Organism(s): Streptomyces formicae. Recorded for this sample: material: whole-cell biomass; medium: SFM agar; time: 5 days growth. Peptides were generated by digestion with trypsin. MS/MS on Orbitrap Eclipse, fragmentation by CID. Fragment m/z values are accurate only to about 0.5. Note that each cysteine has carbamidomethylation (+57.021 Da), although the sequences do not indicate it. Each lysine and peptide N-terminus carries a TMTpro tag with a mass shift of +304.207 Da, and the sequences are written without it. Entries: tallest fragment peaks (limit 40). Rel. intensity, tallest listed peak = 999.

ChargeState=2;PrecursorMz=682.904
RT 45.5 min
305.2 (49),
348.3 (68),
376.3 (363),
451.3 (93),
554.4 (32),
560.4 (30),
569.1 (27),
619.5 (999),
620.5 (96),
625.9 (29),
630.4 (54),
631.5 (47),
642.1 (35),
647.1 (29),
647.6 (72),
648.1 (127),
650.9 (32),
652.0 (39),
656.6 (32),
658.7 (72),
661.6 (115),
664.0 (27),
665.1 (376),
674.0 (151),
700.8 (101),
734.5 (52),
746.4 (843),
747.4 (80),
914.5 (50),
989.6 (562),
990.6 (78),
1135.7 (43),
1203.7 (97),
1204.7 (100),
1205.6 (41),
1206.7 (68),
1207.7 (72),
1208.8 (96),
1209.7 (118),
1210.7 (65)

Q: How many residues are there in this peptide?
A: 8 residues in total.

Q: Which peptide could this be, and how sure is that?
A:
* APSADPAK [99%]

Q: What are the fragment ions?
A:
  348.3 a1
  376.3 b1
  451.3 y1
  560.4 b3
  619.5 y3
  620.5 y3 iso1
  674.0 parent-H2O^2
  734.5 y4
  746.4 b5
  747.4 b5 iso1
  914.5 b7
  989.6 y7
  990.6 y7 iso1

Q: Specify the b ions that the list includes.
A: b1, b3, b5 and b7.

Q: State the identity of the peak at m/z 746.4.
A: The signal at m/z 746.4 is annotated b5: the first 5 residues (APSAD), charge 1+.

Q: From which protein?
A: Putative secreted protein (KY5_0310c, A0A291Q1F6), residues 487 to 494.